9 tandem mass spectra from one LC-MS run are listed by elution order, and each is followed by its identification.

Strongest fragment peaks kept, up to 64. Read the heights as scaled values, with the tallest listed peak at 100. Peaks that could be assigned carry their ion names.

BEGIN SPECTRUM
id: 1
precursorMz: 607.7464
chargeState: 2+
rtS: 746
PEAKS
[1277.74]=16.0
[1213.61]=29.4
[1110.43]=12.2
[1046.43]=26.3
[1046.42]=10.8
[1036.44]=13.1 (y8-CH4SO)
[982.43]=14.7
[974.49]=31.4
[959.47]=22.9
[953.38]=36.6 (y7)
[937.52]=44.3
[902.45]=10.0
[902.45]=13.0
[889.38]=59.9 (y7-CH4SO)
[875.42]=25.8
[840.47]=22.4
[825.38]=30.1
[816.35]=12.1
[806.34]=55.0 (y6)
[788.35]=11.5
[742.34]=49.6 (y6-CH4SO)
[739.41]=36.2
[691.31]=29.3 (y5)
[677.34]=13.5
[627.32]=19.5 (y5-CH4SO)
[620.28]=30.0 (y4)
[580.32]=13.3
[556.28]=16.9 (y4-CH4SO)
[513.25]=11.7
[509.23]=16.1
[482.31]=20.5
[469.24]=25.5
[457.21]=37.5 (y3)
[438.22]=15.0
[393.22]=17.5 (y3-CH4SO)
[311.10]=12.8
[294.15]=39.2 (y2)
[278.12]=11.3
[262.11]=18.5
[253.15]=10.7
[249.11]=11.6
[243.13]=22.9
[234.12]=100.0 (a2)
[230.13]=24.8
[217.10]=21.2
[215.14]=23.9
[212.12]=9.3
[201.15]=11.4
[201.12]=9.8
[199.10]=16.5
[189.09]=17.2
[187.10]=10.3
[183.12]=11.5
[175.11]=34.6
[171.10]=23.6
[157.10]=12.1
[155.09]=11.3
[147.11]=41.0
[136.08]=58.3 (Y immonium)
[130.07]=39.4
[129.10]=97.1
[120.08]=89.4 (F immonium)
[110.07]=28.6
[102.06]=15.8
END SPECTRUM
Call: NFM(ox)DAYYM(ox)K
Confidence: almost certain, 99%

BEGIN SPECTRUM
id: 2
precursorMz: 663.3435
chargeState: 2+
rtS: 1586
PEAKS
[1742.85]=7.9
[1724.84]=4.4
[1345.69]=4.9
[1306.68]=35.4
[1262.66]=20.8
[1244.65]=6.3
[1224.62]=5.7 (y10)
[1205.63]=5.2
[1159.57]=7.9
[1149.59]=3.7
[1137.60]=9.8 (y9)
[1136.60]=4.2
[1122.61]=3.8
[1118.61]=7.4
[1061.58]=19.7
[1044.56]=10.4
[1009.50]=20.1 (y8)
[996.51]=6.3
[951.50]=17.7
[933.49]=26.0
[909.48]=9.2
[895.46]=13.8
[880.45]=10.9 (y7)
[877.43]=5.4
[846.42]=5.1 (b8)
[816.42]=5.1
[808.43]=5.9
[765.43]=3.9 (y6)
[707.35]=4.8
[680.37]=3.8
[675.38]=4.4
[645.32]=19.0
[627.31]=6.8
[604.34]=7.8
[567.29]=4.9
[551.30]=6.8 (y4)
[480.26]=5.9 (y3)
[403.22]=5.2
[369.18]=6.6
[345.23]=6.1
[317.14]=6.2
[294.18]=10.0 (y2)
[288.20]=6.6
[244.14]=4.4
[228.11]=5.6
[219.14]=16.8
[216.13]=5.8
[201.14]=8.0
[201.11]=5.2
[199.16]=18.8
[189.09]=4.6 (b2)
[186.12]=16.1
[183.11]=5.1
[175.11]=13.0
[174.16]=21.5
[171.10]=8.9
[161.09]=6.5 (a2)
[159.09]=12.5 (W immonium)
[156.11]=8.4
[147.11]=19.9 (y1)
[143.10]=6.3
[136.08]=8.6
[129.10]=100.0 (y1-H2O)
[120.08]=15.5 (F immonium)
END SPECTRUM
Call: TSKEDTIAWFK
Confidence: almost certain, 99%

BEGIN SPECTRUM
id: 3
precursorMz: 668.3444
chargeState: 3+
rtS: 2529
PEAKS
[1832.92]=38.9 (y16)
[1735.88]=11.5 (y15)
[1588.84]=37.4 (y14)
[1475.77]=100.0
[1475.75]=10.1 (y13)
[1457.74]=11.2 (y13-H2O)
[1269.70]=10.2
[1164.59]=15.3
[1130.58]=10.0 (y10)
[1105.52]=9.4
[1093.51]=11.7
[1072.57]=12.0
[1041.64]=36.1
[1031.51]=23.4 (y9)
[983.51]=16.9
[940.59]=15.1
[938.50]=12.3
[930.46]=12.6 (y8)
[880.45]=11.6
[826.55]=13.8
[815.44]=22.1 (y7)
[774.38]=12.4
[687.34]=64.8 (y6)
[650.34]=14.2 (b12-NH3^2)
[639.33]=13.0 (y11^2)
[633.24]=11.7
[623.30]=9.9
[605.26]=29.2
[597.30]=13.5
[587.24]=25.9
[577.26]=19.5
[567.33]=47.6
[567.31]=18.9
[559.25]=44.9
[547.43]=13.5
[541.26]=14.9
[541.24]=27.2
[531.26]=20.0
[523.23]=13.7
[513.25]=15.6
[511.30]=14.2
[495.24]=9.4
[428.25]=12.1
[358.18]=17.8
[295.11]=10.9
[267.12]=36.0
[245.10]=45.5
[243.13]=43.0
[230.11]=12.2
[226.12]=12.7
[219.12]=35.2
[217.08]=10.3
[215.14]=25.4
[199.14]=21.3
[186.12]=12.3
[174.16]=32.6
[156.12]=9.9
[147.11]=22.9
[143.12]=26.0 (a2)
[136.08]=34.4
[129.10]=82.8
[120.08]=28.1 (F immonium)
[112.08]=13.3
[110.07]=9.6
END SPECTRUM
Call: GLPM(ox)IPTFVTDKPTGQER
Confidence: almost certain, 99%

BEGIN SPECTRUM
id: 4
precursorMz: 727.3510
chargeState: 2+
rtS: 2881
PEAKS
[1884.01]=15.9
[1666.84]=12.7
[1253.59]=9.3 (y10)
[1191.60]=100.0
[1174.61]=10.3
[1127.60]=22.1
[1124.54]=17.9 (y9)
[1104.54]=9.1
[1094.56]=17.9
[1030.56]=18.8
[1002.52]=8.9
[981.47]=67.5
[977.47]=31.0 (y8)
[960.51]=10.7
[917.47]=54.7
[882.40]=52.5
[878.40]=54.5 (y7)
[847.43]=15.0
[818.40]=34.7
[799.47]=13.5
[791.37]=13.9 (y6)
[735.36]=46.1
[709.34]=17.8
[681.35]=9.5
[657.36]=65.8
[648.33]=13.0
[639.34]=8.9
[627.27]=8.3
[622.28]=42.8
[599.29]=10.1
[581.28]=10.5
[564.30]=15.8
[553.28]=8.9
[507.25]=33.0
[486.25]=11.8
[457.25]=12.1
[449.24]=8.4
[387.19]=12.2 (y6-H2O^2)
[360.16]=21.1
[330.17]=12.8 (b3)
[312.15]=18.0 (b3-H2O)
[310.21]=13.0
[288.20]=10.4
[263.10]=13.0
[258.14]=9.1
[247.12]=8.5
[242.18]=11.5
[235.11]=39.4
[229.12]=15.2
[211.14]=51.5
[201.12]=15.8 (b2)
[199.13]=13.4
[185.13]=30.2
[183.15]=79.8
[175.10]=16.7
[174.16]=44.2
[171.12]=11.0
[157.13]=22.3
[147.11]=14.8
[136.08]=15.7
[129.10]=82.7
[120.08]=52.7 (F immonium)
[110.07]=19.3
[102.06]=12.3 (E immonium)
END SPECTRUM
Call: LSEFVSSWDLDR
Confidence: highly likely, 90%

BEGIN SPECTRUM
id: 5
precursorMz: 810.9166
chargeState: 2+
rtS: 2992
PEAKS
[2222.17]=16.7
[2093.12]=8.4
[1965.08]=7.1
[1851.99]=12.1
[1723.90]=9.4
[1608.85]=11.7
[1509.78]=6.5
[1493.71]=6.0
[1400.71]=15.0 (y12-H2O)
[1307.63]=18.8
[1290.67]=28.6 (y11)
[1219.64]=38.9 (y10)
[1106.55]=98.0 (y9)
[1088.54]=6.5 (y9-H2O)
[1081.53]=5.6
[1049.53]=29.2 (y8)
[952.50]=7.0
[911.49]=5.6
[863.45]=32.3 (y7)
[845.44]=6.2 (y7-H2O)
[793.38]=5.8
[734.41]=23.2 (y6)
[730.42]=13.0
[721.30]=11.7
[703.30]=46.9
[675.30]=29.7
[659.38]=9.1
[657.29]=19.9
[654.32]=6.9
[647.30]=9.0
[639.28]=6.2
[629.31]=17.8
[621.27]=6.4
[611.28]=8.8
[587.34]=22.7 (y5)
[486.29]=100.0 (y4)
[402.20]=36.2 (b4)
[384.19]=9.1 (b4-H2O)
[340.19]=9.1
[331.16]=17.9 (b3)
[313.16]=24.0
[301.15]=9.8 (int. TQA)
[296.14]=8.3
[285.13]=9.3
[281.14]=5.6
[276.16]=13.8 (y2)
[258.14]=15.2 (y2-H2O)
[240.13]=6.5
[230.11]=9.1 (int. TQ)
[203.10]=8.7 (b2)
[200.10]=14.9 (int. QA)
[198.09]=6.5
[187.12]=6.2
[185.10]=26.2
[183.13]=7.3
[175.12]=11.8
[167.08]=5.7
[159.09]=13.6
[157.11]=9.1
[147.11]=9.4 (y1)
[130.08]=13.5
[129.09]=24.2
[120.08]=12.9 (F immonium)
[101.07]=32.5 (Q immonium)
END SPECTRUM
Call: TTQALGWEFTPIEK
Confidence: almost certain, 99%

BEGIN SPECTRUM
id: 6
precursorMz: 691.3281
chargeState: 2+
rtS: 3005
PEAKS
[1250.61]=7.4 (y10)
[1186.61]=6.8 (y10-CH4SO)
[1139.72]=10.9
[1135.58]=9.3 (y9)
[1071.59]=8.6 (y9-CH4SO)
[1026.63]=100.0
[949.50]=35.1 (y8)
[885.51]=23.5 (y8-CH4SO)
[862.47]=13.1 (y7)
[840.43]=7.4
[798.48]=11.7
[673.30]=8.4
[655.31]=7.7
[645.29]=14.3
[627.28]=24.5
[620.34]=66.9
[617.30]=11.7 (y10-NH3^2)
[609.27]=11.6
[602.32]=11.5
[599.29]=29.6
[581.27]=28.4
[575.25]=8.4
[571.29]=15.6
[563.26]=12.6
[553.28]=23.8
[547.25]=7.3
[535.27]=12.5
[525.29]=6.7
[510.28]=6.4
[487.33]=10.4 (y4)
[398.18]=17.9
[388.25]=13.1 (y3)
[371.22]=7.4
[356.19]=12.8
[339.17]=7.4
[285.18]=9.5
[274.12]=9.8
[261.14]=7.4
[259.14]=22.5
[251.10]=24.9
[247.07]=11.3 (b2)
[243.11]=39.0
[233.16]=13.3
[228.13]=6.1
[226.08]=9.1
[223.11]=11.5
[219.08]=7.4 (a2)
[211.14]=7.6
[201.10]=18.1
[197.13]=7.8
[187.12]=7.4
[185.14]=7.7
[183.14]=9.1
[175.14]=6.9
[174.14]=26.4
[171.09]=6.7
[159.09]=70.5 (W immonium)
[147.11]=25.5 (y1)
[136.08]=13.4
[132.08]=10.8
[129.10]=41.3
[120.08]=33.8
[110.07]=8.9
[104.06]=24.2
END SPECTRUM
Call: MDWSDM(ox)LVQLK
Confidence: almost certain, 99%

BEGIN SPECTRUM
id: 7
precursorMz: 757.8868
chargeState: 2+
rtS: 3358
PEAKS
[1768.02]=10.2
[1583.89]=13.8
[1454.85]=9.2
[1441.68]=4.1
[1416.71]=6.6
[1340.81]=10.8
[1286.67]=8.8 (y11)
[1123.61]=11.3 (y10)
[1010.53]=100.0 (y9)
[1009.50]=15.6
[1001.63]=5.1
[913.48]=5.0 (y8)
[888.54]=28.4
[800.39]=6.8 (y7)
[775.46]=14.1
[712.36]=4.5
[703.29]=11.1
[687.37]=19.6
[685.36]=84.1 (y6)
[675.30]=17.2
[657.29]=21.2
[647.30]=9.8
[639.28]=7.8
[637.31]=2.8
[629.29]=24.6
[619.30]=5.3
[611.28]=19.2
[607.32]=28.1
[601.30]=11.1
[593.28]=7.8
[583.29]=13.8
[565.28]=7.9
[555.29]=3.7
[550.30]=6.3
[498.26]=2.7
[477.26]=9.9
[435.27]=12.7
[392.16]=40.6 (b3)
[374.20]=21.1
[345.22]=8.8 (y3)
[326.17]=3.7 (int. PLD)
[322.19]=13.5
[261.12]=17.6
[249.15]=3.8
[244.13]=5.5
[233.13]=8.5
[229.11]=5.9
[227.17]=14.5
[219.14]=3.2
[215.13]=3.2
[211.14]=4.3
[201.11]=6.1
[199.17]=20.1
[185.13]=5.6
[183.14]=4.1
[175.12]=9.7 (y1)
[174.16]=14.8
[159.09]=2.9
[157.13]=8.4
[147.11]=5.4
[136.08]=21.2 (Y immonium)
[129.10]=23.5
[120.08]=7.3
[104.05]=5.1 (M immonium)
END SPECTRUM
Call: MPYLPLDPQDIGR
Confidence: almost certain, 99%

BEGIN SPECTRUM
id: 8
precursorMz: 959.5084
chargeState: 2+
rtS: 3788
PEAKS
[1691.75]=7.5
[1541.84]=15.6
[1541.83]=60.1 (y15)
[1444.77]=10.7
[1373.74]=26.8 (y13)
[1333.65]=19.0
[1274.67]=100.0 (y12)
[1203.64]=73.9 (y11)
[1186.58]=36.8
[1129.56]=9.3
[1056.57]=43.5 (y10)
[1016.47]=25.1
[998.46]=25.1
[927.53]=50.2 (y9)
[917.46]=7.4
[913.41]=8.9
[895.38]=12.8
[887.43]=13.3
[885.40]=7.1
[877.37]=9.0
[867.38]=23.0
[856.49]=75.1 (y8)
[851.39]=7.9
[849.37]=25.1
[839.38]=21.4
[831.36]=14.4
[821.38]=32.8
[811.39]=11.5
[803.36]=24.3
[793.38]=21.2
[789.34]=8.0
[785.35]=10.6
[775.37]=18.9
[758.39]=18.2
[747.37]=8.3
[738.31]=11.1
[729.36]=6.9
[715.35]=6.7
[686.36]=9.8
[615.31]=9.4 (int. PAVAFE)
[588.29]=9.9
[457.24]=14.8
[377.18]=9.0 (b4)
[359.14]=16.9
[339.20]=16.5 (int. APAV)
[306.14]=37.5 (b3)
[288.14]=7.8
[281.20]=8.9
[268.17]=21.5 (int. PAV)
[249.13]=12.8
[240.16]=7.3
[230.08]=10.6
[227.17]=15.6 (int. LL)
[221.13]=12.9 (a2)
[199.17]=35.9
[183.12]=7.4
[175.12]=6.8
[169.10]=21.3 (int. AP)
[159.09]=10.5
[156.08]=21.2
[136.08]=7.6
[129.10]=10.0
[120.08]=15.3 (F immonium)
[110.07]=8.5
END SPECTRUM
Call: TFGAPAVAFEAPGELLATR
Confidence: almost certain, 99%

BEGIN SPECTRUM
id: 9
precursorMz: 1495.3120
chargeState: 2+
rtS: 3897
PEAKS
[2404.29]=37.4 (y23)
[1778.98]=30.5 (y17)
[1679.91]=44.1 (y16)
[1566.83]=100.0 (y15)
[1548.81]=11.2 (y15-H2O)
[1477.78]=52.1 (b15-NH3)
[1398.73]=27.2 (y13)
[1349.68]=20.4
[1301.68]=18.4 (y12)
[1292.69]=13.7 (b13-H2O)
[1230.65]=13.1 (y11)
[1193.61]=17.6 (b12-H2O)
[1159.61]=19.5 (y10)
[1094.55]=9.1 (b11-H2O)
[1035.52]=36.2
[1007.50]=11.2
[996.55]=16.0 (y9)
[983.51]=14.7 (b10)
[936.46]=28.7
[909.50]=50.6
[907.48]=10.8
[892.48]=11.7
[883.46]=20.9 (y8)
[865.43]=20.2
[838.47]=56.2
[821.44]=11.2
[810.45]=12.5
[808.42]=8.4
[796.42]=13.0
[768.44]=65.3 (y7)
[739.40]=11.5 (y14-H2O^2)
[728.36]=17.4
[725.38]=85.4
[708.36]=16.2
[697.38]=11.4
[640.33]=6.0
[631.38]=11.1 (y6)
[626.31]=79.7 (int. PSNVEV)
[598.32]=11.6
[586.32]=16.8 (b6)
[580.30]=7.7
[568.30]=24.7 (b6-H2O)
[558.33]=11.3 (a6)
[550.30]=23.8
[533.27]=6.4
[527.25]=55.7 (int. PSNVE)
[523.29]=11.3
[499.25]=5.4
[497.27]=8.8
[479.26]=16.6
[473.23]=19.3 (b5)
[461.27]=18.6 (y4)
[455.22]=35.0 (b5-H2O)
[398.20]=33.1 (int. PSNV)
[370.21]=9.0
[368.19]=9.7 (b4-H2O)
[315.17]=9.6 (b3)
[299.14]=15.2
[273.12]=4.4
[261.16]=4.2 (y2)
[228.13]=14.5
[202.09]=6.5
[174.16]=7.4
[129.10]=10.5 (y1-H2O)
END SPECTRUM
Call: LNSASIPSNVEVVIAPPAAYLDHAVSLNK
Confidence: highly likely, 90%

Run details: Proteins were digested with trypsin.